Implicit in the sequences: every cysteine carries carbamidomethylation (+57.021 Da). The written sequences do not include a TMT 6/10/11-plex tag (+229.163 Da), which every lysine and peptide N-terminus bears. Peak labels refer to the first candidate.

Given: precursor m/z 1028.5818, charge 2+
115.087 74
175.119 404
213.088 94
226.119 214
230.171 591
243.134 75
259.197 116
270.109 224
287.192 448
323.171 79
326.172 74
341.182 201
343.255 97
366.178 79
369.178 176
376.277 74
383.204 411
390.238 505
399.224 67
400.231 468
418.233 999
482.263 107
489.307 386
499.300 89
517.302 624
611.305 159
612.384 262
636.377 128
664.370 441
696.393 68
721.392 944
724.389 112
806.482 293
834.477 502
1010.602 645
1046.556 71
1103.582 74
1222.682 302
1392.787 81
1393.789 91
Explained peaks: 175.12 = y1 +R; 400.23 = y3 +PQ; 499.30 = y4 +V; 612.38 = y5 +L; 1010.60 = y9; 1222.68 = y11 +PD; 1392.79 = y13 +GI; 287.19 = b1 +G; 418.23 = b2 +M; 517.30 = b3 +V; 664.37 = b4 +F; 721.39 = b5 +G; 834.48 = b6 +I; 1046.56 = b8 +PD; 1103.58 = b9 +G; 383.20 = y3-NH3; 259.20 = a1; 390.24 = a2; 489.31 = a3; 636.38 = a4; 806.48 = a6; 213.09 = int(PD); 226.12 = int(PQ); 243.13 = int(LE); 270.11 = int(PDG); 326.17 = int(IPD); 369.18 = int(PDGV); 399.22 = int(GVLE); 482.26 = int(PDGVL); 611.31 = int(PDGVLE); 230.17 = cleaved tag; 1393.79 = y13 M+1
Candidate peptides:
  GMVFGIPDGVLELVPQR [99%]
Mods: only the fixed ones
Monoisotopic mass: 2055.1390 Da
Intensity explained: 93%
Cleavages seen: 12 of 16
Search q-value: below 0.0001
Source protein: Basement membrane-specific heparan sulfate proteoglycan core protein (Hspg2, Q05793)
Protein positions: 486-502
Species: Mus musculus
Order not fixed by the main ion series: P7-D8, V10-E12, P15-Q16

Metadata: The sample is from Mus musculus. Sample details: material: skeletal muscle. The enzyme used for digestion was trypsin. Mass spectrometer: Q Exactive HF.